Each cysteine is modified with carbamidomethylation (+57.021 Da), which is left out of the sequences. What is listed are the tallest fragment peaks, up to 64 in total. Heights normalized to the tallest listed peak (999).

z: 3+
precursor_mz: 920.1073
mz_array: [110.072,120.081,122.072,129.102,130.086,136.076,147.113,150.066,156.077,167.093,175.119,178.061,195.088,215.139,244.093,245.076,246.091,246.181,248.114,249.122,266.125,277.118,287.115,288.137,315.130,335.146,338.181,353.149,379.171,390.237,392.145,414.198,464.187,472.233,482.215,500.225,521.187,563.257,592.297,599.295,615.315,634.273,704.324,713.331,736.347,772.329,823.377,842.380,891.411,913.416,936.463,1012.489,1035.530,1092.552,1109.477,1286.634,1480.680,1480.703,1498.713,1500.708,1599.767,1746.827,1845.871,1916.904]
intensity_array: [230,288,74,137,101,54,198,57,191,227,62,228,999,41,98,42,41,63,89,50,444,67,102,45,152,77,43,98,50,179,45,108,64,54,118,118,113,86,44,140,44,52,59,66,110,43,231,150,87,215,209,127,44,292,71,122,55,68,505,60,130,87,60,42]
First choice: GHASFVNEAVFTPDGHGVLSGSSDGSVK
Confidence: 0.99
Mods: none | Calculated monoisotopic mass: 2757.2994 Da | Intensity explained: 78% | Bonds covered: 21 of 27 | Protein match: WD40 repeat-containing protein SMU1 (LOC118270110, A0A9R0D673) | Location: 347-374 | Stretches of unproven order: G1-H2, S4-F5, P13-D14, G21-S22, S23-D24, G25-S26
What each peak is: b2 at 195.088; y16 at 1498.713; b3 at 266.125; y12 at 1092.552; immonium F at 120.081; y9 at 823.377; immonium H at 110.072; a2 at 167.093; b9 at 913.416; y10 at 936.463; y1 at 147.113; y4 at 390.237; internal NEA at 315.130; b8 at 842.380; b6 at 599.295; y1-H2O at 129.102; y17 at 1599.767; b10 at 1012.489; y14 at 1286.634; b5-H2O at 482.215; b5 at 500.225; y8 at 736.347; internal VNEA at 414.198; y1-NH3 at 130.086; internal NE at 244.093; b3-H2O at 248.114; y18 at 1746.827; internal PDGHGV at 563.257; b4-H2O at 335.146; y16-H2O at 1480.703; b7 at 713.331; internal PDGHG at 464.187; y2 at 246.181; a5 at 472.233; internal FT at 249.122; y6-NH3(2+) at 288.137; y13(2+) at 615.315; y6 at 592.297; y11 at 1035.530

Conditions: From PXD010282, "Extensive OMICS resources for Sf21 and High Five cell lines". The study covers Spodoptera frugiperda and Trichoplusia ni. Recorded for this sample: strain: Sf21; material: cells; extract: tryptic peptides, high pH reversed-phase prefractionated; method: MaxQuant Andromeda peak list, HCD FTMS. Digestion of the proteins employed trypsin. Fragment m/z values are singly charged equivalents where a charge could be assigned, and as recorded otherwise.